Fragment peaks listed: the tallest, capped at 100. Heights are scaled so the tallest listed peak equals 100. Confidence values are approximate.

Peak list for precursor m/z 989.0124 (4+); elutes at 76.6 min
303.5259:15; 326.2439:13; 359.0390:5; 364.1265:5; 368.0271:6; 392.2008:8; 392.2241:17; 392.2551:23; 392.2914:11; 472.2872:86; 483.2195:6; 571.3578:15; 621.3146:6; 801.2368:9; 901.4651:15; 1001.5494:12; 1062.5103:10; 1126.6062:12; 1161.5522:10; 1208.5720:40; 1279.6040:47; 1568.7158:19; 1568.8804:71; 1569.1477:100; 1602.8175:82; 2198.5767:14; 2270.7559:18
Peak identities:
y4+ 472.2872
y14+ 1602.8175
y11+ 1279.6040
y10+ 1208.5720
y8+ 901.4651
y5+ 571.3578
b3+ 326.2439
Hits:
  LLVVSDPLSDHQAVYEANSVNVPLIAFC[+57.0215]NTDVPLSR (prob. 60%)
  something unlisted (prob. 40%)

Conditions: Organism: Schistosoma mansoni. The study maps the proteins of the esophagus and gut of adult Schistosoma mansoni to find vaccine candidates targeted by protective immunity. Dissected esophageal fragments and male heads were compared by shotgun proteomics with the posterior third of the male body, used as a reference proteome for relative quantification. The sample: material: esophageal fragment; time: adult, 45 days after mouse infection. The digesting enzyme was trypsin.